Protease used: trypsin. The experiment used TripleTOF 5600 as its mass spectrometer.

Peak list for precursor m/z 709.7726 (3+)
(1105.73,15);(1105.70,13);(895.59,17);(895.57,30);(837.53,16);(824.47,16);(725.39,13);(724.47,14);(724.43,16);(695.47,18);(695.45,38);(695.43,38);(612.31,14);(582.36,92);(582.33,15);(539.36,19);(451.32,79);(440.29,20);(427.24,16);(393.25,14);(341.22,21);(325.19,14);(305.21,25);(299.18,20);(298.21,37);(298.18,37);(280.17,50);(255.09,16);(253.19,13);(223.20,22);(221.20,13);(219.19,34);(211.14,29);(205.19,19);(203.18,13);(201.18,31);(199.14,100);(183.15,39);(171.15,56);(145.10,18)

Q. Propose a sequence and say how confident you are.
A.
  VVVLGAAGGIGQPLSLLMK(itraq8) [0.99]

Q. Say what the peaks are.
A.
- 171.15: a2
- 183.15: internal-PL-CO
- 199.14: b2
- 211.14: internal-PL
- 298.21: b3
- 341.22: internal-VLGA
- 451.32: y1
- 539.36: b6
- 582.36: y2
- 695.45: y3
- 724.43: b9
- 837.53: b10
- 895.57: y5
- 1105.70: y7

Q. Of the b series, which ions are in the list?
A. b2, b3, b6, b9 and b10.

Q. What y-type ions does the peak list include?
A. y1, y2, y3, y5 and y7.

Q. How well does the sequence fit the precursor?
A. Error in ppm: +7.3 (calculated m/z 709.7674).

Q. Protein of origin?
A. Malate dehydrogenase (Ahy_B03g066347, A0A445A3S6), residues 36 to 54; it is shared, with other genes numbering 1.